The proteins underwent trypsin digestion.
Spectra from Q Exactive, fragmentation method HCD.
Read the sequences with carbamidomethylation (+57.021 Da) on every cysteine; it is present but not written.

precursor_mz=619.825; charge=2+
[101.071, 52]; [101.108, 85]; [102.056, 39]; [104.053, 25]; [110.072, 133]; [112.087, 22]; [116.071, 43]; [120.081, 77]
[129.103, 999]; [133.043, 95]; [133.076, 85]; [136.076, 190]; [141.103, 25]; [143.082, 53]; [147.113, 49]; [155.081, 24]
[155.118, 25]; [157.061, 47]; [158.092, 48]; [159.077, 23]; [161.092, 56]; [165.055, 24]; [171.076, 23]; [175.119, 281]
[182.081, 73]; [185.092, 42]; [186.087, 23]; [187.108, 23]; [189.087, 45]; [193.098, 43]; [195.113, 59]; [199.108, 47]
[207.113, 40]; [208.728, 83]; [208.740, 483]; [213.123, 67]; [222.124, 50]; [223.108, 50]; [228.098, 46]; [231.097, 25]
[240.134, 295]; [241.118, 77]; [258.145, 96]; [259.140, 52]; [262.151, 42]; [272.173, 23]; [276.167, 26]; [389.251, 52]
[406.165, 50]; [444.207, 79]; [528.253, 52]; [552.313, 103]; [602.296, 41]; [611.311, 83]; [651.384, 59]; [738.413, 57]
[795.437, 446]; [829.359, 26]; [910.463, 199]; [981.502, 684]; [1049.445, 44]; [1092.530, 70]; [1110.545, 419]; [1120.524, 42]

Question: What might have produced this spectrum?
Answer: KEADGSVYITR [secure]

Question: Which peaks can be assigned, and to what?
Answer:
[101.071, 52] ?; [101.108, 85] a1; [102.056, 39] E immonium; [104.053, 25] ?; [110.072, 133] ?; [112.087, 22] R-NH3 immonium; [116.071, 43] ?; [120.081, 77] ?
[129.103, 999] ?; [133.043, 95] ?; [133.076, 85] ?; [136.076, 190] Y immonium; [141.103, 25] ?; [143.082, 53] ?; [147.113, 49] ?; [155.081, 24] ?
[155.118, 25] ?; [157.061, 47] ?; [158.092, 48] y1-NH3; [159.077, 23] ?; [161.092, 56] ?; [165.055, 24] ?; [171.076, 23] ?; [175.119, 281] y1
[182.081, 73] ?; [185.092, 42] ?; [186.087, 23] ?; [187.108, 23] int(SV); [189.087, 45] ?; [193.098, 43] ?; [195.113, 59] ?; [199.108, 47] ?
[207.113, 40] ?; [208.728, 83] ?; [208.740, 483] ?; [213.123, 67] ?; [222.124, 50] ?; [223.108, 50] ?; [228.098, 46] ?; [231.097, 25] ?
[240.134, 295] b2-H2O; [241.118, 77] b2-NH3; [258.145, 96] b2; [259.140, 52] y2-NH3; [262.151, 42] ?; [272.173, 23] ?; [276.167, 26] y2; [389.251, 52] y3
[406.165, 50] ?; [444.207, 79] b4; [528.253, 52] ?; [552.313, 103] y4; [602.296, 41] ?; [611.311, 83] p-NH3++; [651.384, 59] y5; [738.413, 57] y6
[795.437, 446] y7; [829.359, 26] ?; [910.463, 199] y8; [981.502, 684] y9; [1049.445, 44] ?; [1092.530, 70] y10-H2O; [1110.545, 419] y10; [1120.524, 42] ?

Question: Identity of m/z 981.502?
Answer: The signal at m/z 981.502 corresponds to y9, namely the last 9 residues (ADGSVYITR), charge 1+.

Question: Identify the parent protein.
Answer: VWFA domain-containing protein (A0A1I8J3N9), residues 1696 to 1706 (not unique: other genes encoding it, 3).

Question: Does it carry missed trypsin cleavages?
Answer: 1 missed, following K1.